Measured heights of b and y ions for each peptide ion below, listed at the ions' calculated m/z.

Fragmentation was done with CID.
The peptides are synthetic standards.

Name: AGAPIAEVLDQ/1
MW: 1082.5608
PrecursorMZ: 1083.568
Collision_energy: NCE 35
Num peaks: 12
410.24 5 b5
474.26 2 y4
481.28 5 b6
603.30 4 y5
610.32 20 b7
674.34 8 y6
709.39 72 b8
822.47 71 b9
884.47 46 y8
937.50 100 b10
955.51 11 y9
1012.53 1 y10

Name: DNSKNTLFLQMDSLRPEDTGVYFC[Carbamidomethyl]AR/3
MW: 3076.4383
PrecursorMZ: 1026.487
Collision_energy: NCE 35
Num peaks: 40
445.20 1 b4
544.75 2 y9++
553.26 1 y4
559.25 5 b5
657.79 2 y11++
660.29 2 b6
716.32 3 y5
735.84 8 y12++
773.38 5 b7
792.39 2 y13++
815.39 2 y6
835.90 70 y14++
872.41 3 y7
882.44 10 b15++
893.41 7 y15++
920.45 5 b8
930.97 2 b16++
958.94 24 y16++
973.46 43 y8
995.49 9 b17++
1053.00 18 b18++
1079.51 48 y18++
1088.48 6 y9
1132.04 1 b20++
1153.04 92 y19++
1161.59 4 b10
1181.57 3 b21++
1209.58 35 y20++
1217.53 1 y10
1260.11 53 y21++
1263.10 2 b22++
1292.63 3 b11
1314.58 16 y11
1317.13 100 y22++
1381.18 7 y23++
1407.66 13 b12
1424.69 2 y24++
1452.17 2 b25++
1607.77 1 b14
1670.80 2 y14

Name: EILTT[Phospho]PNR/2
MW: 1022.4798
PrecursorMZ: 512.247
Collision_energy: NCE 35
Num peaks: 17
175.12 6 y1
243.13 17 b2
284.12 1 y4++
289.16 7 y2
334.64 23 y5++
356.22 8 b3
386.21 61 y3
391.18 87 y6++
447.73 4 y7++
457.27 7 b4
567.23 100 y4
638.28 3 b5
668.28 85 y5
735.33 1 b6
781.36 50 y6
849.38 3 b7
894.44 7 y7

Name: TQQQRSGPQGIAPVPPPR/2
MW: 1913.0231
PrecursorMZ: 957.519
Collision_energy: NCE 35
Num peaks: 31
369.22 5 y3
466.28 57 y4
506.25 2 b9++
565.35 3 y5
626.82 7 b12++
642.33 14 b5
662.40 31 y6
714.91 7 y14++
729.36 9 b6
733.44 29 y7
773.41 2 b15++
778.94 3 y15++
786.39 7 b7
821.94 2 b16++
842.97 9 y16++
846.52 7 y8
870.46 3 b17++
883.44 5 b8
903.54 41 y9
906.99 5 y17++
1011.50 7 b9
1068.52 5 b10
1128.65 14 y11
1181.60 9 b11
1185.67 31 y12
1252.64 21 b12
1272.71 45 y13
1349.69 3 b13
1448.76 100 b14
1545.81 3 b15
1739.92 5 b17

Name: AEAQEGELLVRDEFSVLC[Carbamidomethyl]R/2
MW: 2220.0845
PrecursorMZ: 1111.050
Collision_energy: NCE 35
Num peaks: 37
448.23 2 y3
547.30 3 y4
591.29 1 y9++
598.82 2 b11++
634.33 5 y5
640.82 2 y10++
697.37 3 y11++
715.29 1 b7
720.85 1 b13++
753.91 30 y12++
781.40 21 y6
794.39 2 b14++
818.43 2 y13++
828.37 1 b8
837.90 2 b15++
846.94 62 y14++
887.44 2 b16++
910.45 46 y7
911.46 25 y15++
941.46 3 b9
943.98 2 b17++
975.49 6 y16++
1011.01 100 y17++
1023.99 2 b18++
1025.47 18 y8
1040.53 6 b10
1075.53 12 y18++
1181.57 2 y9
1196.63 5 b11
1280.64 2 y10
1311.65 43 b12
1393.73 1 y11
1440.70 15 b13
1587.76 4 b14
1674.80 2 b15
1773.87 5 b16
1886.95 4 b17

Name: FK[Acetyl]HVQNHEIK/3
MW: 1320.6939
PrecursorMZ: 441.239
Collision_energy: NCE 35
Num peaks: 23
147.11 7 y1
260.20 41 y2
263.65 3 y4++
318.18 24 b2
320.67 2 y5++
341.69 7 b5++
384.70 3 y6++
389.24 4 y3
398.71 2 b6++
434.24 20 y7++
455.24 11 b3
467.24 10 b7++
502.77 100 y8++
526.30 5 y4
531.76 84 b8++
554.31 5 b4
587.82 44 y9++
588.30 12 b9++
640.34 10 y5
682.37 2 b5
768.40 5 y6
796.41 2 b6
867.47 2 y7

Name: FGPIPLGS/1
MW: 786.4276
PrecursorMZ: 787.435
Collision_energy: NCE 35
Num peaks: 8
302.15 3 b3
373.21 100 y4
415.23 10 b4
512.29 4 b5
583.34 16 y6
625.37 31 b6
640.37 2 y7
682.39 22 b7

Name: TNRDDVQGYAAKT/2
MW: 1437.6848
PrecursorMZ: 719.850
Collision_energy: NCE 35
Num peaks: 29
248.16 4 y2
319.20 3 y3
369.69 2 y7++
372.20 2 b3
390.23 7 y4
415.19 2 b7++
419.23 1 y8++
443.70 3 b8++
476.74 10 y9++
487.23 6 b4
525.24 7 b9++
534.25 1 y10++
553.30 3 y5
560.75 9 b10++
596.27 24 b11++
602.25 30 b5
610.32 8 y6
612.30 6 y11++
660.32 49 b12++
669.33 25 y12++
701.32 100 b6
738.38 2 y7
829.38 24 b7
837.45 12 y8
886.40 9 b8
952.47 3 y9
1049.46 28 b9
1120.50 41 b10
1191.54 79 b11